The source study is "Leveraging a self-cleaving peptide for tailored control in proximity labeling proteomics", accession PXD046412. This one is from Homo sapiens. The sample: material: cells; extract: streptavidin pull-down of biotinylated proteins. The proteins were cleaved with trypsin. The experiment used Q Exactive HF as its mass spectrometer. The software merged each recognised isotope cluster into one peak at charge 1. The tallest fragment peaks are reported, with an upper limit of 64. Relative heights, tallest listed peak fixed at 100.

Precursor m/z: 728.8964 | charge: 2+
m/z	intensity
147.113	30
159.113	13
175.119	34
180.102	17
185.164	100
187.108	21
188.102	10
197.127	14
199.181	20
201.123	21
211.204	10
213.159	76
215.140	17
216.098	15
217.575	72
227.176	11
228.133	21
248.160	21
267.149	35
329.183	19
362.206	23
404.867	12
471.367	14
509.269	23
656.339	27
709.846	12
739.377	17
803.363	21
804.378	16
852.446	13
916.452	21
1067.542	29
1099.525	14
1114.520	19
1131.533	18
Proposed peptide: VLLNTLM[Oxidation]FFNTK
Assignment confidence: 99%
Mods: oxidation on M7
Formula: C68H109N15O18S
Monoisotopic mass: 1455.7796 Da
Precursor error: -0.9 ppm
Bond coverage: 9 of 11
Protein match: Zinc finger MYM-type protein 3 (ZMYM3, Q14202)
Protein's organism: Homo sapiens
Specificity: one end was not made by the enzyme
Residues the ladder does not order: V1-L2, N4-T5
Interpreted peaks:
147.113	30	y1
159.113	13	unassigned
175.119	34	unassigned
180.102	17	unassigned
185.164	100	a2
187.108	21	unassigned
188.102	10	internal NT-CO
197.127	14	internal TL-H2O
199.181	20	internal LL-CO
201.123	21	unassigned
211.204	10	unassigned
213.159	76	b2
215.140	17	internal TL
216.098	15	internal NT
217.575	72	unassigned
227.176	11	internal LL
228.133	21	internal LN
248.160	21	y2
267.149	35	unassigned
329.183	19	internal LNT
362.206	23	y3
404.867	12	unassigned
471.367	14	unassigned
509.269	23	y4
656.339	27	y5
709.846	12	unassigned
739.377	17	y6-CH4SO
803.363	21	y6
804.378	16	unassigned
852.446	13	unassigned
916.452	21	y7
1067.542	29	unassigned
1099.525	14	unassigned
1114.520	19	y9-NH3
1131.533	18	y9